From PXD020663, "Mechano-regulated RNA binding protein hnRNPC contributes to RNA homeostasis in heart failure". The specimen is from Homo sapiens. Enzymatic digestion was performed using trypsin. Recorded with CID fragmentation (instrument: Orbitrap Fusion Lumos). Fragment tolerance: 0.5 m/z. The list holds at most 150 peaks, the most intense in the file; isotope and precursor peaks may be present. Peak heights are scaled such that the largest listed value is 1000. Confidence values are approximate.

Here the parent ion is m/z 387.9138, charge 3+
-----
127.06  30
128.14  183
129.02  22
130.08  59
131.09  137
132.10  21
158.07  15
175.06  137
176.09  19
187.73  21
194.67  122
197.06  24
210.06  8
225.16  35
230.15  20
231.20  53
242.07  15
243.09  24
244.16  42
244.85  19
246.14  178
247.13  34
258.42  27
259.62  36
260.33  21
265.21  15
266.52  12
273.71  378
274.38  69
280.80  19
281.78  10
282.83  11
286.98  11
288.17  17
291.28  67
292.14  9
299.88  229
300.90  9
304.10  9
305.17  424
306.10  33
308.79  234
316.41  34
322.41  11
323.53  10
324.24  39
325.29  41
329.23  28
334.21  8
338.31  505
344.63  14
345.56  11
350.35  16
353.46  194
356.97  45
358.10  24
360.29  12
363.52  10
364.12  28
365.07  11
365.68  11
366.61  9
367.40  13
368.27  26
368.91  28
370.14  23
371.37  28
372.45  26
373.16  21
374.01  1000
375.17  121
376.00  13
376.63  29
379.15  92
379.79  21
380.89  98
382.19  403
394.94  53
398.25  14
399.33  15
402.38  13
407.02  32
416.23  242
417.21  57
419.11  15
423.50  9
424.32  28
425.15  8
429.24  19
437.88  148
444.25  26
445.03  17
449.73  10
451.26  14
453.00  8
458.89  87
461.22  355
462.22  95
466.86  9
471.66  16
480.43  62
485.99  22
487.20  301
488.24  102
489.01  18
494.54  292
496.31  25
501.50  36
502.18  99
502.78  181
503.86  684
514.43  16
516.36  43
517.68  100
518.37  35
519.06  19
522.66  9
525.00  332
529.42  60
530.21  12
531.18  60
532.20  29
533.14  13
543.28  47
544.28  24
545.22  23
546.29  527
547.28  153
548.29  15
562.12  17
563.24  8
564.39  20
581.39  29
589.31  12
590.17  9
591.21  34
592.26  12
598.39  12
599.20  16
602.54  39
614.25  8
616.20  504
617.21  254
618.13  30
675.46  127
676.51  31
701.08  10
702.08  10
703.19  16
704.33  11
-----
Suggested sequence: IK[TMTpro]ELQAR
Reliability: 0.50
Alternatives: LK[TMTpro]ELQAR (0.50)
Annotation, taking the likeliest candidate: [(374.01, "y3"), (546.29, "b2"), (338.31, "b3²⁺"), (616.20, "y5"), (382.19, "precursor-H2O³⁺"), (273.71, "b2²⁺"), (525.00, "y6²⁺"), (487.20, "y4"), (494.54, "b6²⁺"), (617.21, "y5 isotope"), (308.79, "y5²⁺"), (246.14, "y2"), (547.28, "b2 isotope"), (175.06, "y1"), (675.46, "b3"), (375.17, "y3 isotope"), (488.24, "y4 isotope"), (458.89, "b5²⁺"), (676.51, "b3 isotope")]